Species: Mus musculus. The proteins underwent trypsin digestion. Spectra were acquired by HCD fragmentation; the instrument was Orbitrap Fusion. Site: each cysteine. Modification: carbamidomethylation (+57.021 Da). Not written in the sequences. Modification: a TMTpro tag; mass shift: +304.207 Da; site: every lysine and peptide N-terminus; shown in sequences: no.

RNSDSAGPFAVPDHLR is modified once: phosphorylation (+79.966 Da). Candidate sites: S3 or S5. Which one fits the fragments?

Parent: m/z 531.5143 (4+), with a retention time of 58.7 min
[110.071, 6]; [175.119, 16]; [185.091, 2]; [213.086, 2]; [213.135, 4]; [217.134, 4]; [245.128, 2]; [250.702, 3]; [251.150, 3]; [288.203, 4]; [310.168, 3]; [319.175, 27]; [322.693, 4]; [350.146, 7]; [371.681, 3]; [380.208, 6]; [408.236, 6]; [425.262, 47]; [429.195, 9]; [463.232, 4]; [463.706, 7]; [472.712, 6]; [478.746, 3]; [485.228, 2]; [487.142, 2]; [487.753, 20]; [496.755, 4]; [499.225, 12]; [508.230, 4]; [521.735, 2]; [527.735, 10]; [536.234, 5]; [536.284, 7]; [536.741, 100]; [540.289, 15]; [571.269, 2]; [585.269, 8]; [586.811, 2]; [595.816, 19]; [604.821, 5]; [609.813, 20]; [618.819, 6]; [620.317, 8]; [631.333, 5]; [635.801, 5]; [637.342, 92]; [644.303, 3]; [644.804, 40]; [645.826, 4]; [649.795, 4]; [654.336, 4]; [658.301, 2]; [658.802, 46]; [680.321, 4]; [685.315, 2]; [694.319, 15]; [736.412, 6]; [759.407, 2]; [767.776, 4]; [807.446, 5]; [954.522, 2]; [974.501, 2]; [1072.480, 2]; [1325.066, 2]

Checked against b3^2+ at 371.681 and b4^2+ at 429.195: S3 fits, no fit for S5. Site = S3; peptide = RNS(ph)DSAGPFAVPDHLR.

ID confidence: very strong, 99%
Identified fragments: 175.119 y1; 288.203 y2; 425.262 y3; 213.135 y3^2+; 540.289 y4; 637.342 y5; 319.175 y5^2+; 736.412 y6; 807.446 y7; 954.522 y8; 371.681 b3^2+; 429.195 b4^2+; 472.712 b5^2+; 508.230 b6^2+; 1072.480 b7; 536.741 b7^2+; 585.269 b8^2+; 658.802 b9^2+; 694.319 b10^2+; 408.236 y3-NH3; 620.317 y5-NH3; 310.168 y5-H2O^2+; 322.693 b3-H3PO4^2+; 759.407 b4-H3PO4; 380.208 b4-H3PO4^2+; 463.706 b5-H2O^2+; 499.225 b6-H2O^2+; 974.501 b7-H3PO4; 487.753 b7-H3PO4^2+; 527.735 b7-H2O^2+; 536.284 b8-H3PO4^2+; 609.813 b9-H3PO4^2+; 649.795 b9-H2O^2+; 685.315 b10-H2O^2+; 185.091 PD-CO internal; 213.086 PD internal; 217.134 PF-CO internal; 245.128 PF internal; 251.150 HL internal; 350.146 PDH internal; 463.232 PDHL internal; 110.071 H immonium